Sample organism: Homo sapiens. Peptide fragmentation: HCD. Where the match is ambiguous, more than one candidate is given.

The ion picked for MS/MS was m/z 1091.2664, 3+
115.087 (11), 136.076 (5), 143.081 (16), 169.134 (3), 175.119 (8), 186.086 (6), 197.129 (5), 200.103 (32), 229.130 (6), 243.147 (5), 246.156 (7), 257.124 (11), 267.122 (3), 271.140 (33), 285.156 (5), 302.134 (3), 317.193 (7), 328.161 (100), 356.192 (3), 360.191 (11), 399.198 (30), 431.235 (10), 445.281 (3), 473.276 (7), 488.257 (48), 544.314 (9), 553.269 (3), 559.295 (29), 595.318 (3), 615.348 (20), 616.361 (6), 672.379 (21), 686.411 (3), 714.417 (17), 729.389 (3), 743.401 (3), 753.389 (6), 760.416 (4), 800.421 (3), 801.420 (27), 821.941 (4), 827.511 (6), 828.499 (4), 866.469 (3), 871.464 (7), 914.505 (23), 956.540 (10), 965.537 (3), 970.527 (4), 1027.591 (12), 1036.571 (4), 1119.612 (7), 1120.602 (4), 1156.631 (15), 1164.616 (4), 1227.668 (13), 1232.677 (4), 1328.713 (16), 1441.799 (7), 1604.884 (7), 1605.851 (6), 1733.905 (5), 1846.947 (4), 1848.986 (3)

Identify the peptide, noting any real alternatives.
AERVGAGAPVYLAAVLEYLTAEILELAGNAAR
Confidence in the match: confident, 99%
Close rivals: -

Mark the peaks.
  488.26 y5
  200.10 int AGA
  559.30 y6
  801.42 y8
  914.51 y9
  672.38 y7
  615.35 int PVYLAA
  1328.71 y13
  1156.63 y11
  1227.67 y12
  1027.59 y10
  257.12 int NAA
  360.19 int PVY
  431.24 y4
  544.31 int PVYLA
  175.12 y1
  473.28 int PVYL
  1441.80 y14
  246.16 y2
  317.19 y3
  229.13 y2-NH3
  186.09 int GAG
  136.08 imm(Y)
  1733.91 y16
  285.16 int VGAG
  356.19 int LAGN
  302.13 int TAE

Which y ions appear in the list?
y1, y2, y3, y4, y5, y6, y7, y8, y9, y10, y11, y12, y13, y14 and y16.

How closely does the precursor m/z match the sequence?
The theoretical m/z is 1091.2610, which gives an error of +4.9 ppm.